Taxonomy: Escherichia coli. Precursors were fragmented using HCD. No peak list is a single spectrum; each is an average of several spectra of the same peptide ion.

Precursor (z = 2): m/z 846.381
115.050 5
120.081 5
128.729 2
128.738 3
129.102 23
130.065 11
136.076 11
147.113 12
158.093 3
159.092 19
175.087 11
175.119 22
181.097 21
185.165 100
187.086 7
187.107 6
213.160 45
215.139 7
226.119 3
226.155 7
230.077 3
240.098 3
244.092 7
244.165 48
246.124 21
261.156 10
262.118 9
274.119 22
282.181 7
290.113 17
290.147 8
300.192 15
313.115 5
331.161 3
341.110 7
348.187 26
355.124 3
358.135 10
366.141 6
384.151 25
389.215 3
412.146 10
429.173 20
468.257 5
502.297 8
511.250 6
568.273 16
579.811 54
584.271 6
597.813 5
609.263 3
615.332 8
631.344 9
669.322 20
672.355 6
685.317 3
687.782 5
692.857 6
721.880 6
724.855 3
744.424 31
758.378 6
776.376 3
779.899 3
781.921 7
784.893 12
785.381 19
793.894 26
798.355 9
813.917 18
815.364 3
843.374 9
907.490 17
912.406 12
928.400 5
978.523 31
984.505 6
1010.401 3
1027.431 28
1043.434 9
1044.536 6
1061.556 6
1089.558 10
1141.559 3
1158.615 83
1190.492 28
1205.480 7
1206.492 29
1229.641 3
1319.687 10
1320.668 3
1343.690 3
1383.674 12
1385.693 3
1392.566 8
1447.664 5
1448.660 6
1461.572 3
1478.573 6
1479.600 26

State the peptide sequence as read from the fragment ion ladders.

The precursor's neutral mass is 1690.747 Da, given m/z 846.381 and charge 2+.

Beginning at water plus a proton (19.018), read the y ions from the C-terminus:
y1 147.113: +128.095 = K
y2 261.156: +114.043 = N
y3 348.187: +87.031 = S
y4 511.250: +163.063 = Y
y5 568.273: +57.023 = G
y6 669.322: +101.049 = T
y7 798.355: +129.033 = E
y8 912.406: +114.051 = N
y9 1027.431: +115.025 = D
y10 1206.492: +179.061 = Y(+15.99)
y11 1392.566: +186.074 = W
y12 1479.600: +87.034 = S
The whole peptide (MH+) lies 212.15 above the last y ion, matching a gap consistent with L/I + V

The b-ion series, read from the N-terminus, with a start of 1.007 (one proton):
b2 213.160: +212.153 = a gap consistent with L/I + V
b3 300.192: +87.032 = S

Combined: {212.153}SWY(+15.99)DNETGYSNK. These steps give only the mass of each gap.

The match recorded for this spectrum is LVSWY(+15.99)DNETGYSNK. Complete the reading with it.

LV accounts for the 212.153 gap (calc. 212.152).
Its calculated mass is 1690.747 Da, and the precursor gives 1690.747.

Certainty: 99%
Marked peaks: 147.11 y1 | 261.16 y2 | 348.19 y3 | 511.25 y4 | 568.27 y5 | 669.32 y6 | 798.36 y7 | 912.41 y8 | 1027.43 y9 | 1206.49 y10 | 1392.57 y11 | 1479.60 y12 | 213.16 b2 | 300.19 b3 | 129.10 y1-H2O | 331.16 y3-NH3 | 1010.40 y9-NH3 | 687.78 y11-H2O^2+ | 282.18 b3-H2O | 468.26 b4-H2O | 185.17 a2 | 136.08 Y immonium | 159.09 W immonium